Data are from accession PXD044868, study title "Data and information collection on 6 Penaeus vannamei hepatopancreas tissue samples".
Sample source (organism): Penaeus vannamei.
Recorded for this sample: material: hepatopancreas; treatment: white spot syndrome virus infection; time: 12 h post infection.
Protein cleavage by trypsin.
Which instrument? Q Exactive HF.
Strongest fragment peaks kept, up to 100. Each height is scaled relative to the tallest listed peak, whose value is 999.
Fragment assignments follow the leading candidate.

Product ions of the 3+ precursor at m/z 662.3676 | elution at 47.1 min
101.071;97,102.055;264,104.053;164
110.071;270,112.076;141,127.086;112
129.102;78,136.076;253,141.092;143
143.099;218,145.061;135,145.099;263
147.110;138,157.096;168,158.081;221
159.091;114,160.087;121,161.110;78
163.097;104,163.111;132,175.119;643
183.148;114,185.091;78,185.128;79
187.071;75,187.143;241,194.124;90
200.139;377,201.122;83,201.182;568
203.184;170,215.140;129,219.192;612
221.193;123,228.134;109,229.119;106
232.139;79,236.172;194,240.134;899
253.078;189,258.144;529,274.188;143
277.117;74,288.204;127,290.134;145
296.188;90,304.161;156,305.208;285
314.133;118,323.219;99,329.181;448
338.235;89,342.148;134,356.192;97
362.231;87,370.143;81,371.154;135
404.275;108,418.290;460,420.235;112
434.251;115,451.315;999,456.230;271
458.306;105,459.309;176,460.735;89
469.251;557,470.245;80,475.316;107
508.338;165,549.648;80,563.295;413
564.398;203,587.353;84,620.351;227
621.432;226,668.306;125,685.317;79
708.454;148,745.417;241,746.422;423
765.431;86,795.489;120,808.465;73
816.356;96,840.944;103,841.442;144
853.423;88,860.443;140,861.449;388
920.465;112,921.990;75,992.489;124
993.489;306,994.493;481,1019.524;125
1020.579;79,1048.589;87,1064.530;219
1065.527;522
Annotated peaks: y1 (175.119) | y2 (232.139) | y3^2+ (160.087) | y4 (456.230) | y6 (668.306) | y8^2+ (469.251) | b1 (362.231) | b2 (475.316) | b7 (1048.589) | b11^2+ (765.431) | y8-17 (920.465) | y8-17^2+ (460.735) | imm(M) (104.053) | imm(H) (110.071) | intact tag (305.208)
Suggested sequence: (itraq8)-GILTIMDLRPDHSGR
ID confidence: 90%
Mods: an iTRAQ 8-plex tag on the N-terminus
Elemental formula: C78[13C]7H145N26[15N]O25S
Monoisotopic mass: 1984.0831 Da
Share of listed intensity explained: 15%
Bonds covered: 8 of 14
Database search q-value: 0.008
Neutral mass: 1984.081 Da